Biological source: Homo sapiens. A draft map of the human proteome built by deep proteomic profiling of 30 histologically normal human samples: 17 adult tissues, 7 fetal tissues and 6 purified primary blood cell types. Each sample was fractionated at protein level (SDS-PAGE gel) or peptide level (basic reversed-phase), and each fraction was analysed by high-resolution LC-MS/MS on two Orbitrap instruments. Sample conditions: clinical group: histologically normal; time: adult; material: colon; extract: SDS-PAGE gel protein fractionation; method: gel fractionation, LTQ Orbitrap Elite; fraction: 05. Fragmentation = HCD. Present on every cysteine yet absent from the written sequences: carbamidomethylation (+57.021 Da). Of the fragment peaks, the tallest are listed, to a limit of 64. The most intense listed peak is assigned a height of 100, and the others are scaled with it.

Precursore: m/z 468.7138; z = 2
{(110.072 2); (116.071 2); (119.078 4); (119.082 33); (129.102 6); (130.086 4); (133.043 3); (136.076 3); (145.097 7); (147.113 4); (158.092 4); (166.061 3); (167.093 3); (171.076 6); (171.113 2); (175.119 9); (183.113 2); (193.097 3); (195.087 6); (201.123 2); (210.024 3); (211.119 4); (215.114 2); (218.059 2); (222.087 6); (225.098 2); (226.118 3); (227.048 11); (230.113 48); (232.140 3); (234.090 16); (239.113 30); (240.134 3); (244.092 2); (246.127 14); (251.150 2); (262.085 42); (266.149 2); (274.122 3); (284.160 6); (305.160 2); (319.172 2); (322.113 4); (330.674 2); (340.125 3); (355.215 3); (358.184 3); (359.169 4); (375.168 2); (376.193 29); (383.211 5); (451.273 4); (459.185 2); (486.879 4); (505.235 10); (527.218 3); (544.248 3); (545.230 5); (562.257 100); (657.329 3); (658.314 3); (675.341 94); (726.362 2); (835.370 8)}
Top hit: TCLGEGSGR (confidence 0.99)
Mods: only the fixed ones
Calculated mass: 935.4131 Da
Intensity explained: 60%
Source protein: Fibronectin (FN1, P02751)
Residues: 214-222
Fragment annotation: C(cam) immonium at 133.043, y1-NH3 at 158.092, LG internal at 171.113, y1 at 175.119, y2-NH3 at 215.114, y2 at 232.140, a2 at 234.090, GEG internal at 244.092, CL-CO internal at 246.127, b2 at 262.085, CL internal at 274.122, y3 at 319.172, y4-H2O at 358.184, y4-NH3 at 359.169, b3 at 375.168, y4 at 376.193, y5 at 505.235, y6-H2O at 544.248, y6-NH3 at 545.230, y6 at 562.257, y7-H2O at 657.329, y7-NH3 at 658.314, y7 at 675.341, y8 at 835.370